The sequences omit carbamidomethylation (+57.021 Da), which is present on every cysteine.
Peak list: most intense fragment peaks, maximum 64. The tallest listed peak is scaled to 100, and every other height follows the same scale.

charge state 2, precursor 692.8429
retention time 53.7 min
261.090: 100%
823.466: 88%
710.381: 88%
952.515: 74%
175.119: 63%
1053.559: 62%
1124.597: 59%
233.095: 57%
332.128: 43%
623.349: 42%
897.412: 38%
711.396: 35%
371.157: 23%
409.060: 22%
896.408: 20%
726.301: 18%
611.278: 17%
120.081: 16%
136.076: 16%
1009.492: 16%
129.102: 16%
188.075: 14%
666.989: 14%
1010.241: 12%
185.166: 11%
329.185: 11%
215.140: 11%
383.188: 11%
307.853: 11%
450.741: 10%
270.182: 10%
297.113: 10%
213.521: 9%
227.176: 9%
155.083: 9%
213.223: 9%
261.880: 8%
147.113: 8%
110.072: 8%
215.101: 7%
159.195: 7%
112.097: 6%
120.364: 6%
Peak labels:
261.090 b2
823.466 y7
710.381 y6
952.515 y8
175.119 y1
1053.559 y9
1124.597 y10
233.095 a2
332.128 b3
623.349 y5
120.081 immonium F
215.140 int TI
Candidates, best first:
1. MEATELSSFTIR	very strong, 99%
PTMs: none
Theoretical neutral mass: 1383.6704 Da
Explained intensity: 62%
Bonds covered: 7 of 11
Species: Homo sapiens
Measured neutral mass: 1383.671 Da
Residues whose order the peaks leave open: M1-E2, S8-I11

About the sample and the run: The sample analysed here came from Homo sapiens. The proteins were cleaved with trypsin. The spectra were recorded with HCD fragmentation.